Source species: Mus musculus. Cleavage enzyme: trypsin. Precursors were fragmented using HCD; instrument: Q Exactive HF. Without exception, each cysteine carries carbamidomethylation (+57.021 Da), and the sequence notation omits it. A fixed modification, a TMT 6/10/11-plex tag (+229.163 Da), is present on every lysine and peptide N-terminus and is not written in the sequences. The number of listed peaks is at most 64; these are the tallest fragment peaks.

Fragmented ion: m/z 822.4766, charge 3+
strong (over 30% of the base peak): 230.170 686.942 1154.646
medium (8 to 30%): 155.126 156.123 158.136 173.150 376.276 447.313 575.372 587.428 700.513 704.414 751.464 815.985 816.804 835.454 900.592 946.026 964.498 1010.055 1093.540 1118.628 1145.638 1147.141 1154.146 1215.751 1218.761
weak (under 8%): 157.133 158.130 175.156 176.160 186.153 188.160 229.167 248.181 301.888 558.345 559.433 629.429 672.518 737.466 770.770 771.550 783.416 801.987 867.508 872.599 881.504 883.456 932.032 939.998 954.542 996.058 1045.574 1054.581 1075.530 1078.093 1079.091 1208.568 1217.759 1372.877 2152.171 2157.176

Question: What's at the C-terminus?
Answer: Residue: lysine (K).

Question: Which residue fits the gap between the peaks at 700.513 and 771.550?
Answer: Difference 71.037, in line with alanine (A) (residue mass 71.037).

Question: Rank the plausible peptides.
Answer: KLAEKDEEMEQAK
Est. probability: 0.99

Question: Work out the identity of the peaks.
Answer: 230.170 is whole tag, 376.276 is y1, 447.313 is y2, 558.345 is y3-NH3, 559.433 is a1, 575.372 is y3, 587.428 is b1, 629.429 is b5^2, 672.518 is a2, 686.942 is b6^2, 700.513 is b2, 704.414 is y4, 751.464 is b7^2, 771.550 is b3, 783.416 is y9^2, 815.985 is b8^2, 816.804 is precursor-NH3^3, 835.454 is y5, 872.599 is a4, 881.504 is b9^2, 883.456 is y11^2, 900.592 is b4, 939.998 is y12^2, 946.026 is b10^2, 964.498 is y6, 1010.055 is b11^2, 1045.574 is b12^2, 1075.530 is y7-H2O, 1093.540 is y7, 1208.568 is y8, 1372.877 is b6

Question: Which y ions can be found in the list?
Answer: y1, y2, y3, y4, y5, y6, y7, y8, y9, y11 and y12.

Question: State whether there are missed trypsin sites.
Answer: 2: after K1 and K5.